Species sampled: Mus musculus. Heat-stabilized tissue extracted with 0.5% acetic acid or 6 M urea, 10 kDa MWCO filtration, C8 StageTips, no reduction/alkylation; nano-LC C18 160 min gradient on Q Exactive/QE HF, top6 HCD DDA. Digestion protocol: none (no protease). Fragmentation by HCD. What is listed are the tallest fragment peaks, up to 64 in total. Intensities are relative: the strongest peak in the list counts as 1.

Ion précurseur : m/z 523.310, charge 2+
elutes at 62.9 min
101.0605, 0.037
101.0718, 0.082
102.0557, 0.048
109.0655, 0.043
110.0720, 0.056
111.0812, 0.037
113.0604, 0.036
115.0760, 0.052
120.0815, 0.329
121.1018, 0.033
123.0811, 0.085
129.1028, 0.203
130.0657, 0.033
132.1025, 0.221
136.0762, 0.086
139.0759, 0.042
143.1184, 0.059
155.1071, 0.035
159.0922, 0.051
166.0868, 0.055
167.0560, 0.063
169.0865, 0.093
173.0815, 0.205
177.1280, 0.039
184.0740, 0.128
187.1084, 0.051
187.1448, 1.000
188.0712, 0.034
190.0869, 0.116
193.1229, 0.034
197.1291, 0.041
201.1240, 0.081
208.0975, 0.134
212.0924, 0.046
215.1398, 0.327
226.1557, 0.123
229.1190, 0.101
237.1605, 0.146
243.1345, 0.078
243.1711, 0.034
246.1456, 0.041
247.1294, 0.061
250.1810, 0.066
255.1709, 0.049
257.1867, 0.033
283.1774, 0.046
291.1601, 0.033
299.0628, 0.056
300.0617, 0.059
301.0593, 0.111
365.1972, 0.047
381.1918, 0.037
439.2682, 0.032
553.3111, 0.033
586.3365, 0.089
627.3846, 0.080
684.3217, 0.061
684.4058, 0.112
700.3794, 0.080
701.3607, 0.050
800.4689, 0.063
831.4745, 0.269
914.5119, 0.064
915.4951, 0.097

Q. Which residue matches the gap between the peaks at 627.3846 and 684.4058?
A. Difference 57.0212, in line with glycine (G) (residue mass 57.0215).

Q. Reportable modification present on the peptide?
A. Nope.

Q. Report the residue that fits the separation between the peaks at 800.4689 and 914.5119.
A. Observed difference: 114.0430. Matching residue: asparagine (N). Residue mass: 114.0429.

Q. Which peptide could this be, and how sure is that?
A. TLFGPKGVNI (almost certain, 99%)

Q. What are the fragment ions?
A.
mz,ion
187.14,a2
120.08,F immonium
215.14,b2
831.47,y8
132.10,y1
226.16,internal PK
684.41,y7
229.12,y2-17
627.38,y6
914.51,b9
800.47,b8
283.18,internal GPK
197.13,b2-18
246.15,y2

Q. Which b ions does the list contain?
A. b2, b8 and b9.

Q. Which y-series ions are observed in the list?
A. y1, y2, y6, y7 and y8.

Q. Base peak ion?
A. m/z 187.1448 is labelled a2, which refers to the first 2 residues (TL), charge 1+, minus CO.

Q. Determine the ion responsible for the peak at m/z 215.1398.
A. Identity of m/z 215.1398: b2 - the first 2 residues (TL), charge 1+.